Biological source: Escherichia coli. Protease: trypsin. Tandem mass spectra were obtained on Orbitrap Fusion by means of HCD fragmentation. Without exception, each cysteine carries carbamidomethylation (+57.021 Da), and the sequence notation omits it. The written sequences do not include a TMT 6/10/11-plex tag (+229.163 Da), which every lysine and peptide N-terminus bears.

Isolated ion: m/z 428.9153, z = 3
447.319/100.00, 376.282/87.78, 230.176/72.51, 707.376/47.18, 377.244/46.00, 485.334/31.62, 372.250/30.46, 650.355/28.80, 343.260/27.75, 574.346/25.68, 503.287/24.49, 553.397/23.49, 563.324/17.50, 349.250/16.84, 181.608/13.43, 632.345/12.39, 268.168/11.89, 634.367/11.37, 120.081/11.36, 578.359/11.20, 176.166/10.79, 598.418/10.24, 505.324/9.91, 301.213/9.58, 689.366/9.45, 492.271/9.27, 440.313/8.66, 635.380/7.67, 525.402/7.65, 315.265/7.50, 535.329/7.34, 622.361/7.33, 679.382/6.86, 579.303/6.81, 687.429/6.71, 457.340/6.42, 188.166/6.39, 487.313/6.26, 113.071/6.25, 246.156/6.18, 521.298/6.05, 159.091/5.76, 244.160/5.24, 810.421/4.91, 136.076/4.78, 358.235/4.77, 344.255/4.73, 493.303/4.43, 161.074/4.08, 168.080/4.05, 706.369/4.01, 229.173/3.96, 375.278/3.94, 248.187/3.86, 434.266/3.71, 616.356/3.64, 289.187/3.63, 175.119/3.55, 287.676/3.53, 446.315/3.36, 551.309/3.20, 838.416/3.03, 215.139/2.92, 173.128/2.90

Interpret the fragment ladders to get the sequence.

The precursor sits at m/z 428.9153 with charge 3+, so the neutral mass is 1283.724 Da.

y ions: C-terminus first, starting mass water plus a proton (19.018):
y1 376.282: +357.264 = K(+229.16)
y2 447.319: +71.037 = A
y3 578.359: +131.040 = M
y4 635.380: +57.021 = G
From the last y ion to the intact peptide (MH+): 649.35 = an unresolved gap

In the b series, reading runs from the N-terminus and begins at a proton (1.007):
b1 377.244: +376.237 = F with the terminal +229.16
b2 563.324: +186.080 = W
b3 650.355: +87.031 = S
b4 707.376: +57.021 = G
b5 838.416: +131.040 = M
The last b ion falls 428.30 short of MH+ minus water, which corresponds to a gap, perhaps A + K(+229.16)

Assigned peptide FWSGMAK, theoretical mass 1283.710 Da.

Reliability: near certain
Fragment annotation: 376.282 is y(1); 447.319 is y(2); 578.359 is y(3); 635.380 is y(4); 377.244 is b(1); 563.324 is b(2); 650.355 is b(3); 707.376 is b(4); 838.416 is b(5); 632.345 is b(3)-18; 689.366 is b(4)-18; 349.250 is a(1); 535.329 is a(2); 622.361 is a(3); 679.382 is a(4); 810.421 is a(5); 120.081 is immonium F; 159.091 is immonium W